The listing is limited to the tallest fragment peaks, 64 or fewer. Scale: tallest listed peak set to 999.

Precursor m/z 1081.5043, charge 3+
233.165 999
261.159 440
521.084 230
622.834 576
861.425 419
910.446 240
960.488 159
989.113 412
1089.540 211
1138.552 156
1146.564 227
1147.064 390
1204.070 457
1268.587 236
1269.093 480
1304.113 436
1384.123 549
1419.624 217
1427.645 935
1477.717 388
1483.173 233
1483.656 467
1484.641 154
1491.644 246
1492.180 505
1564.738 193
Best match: FLQSC[Carbamidomethyl]AEDNMQVVNC[Carbamidomethyl]TTPANYFHALRR
Confidence: 0.90
Mods: carbamidomethylation on C5 and carbamidomethylation on C15
Elemental formula: C138H212N42O43S3
Error: +1.7 ppm
Explained intensity: 67%
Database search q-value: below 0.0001
Species: Caulobacter vibrioides
Explained peaks: a2 at 233.165, b2 at 261.159, y10++ at 622.834, y15++ at 910.446, y18++ at 1089.540, y19++ at 1146.564, y19++ isotope at 1147.064, y20++ at 1204.070, y21++ at 1268.587, y21++ isotope at 1269.093, y22++ at 1304.113, y23++ at 1384.123, y24++ at 1427.645, y25-NH3++ at 1483.173, y25++ at 1491.644

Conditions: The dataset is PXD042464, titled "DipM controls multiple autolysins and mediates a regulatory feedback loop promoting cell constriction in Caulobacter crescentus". This sample is of Caulobacter vibrioides origin. Experimental condition: strain: NA1000 derivative; material: cells; extract: anti-FLAG co-immunoprecipitation after formaldehyde crosslinking. The peptides come from proteins digested with trypsin. Mass spectrometer: Q Exactive Plus. Fragmentation method: HCD.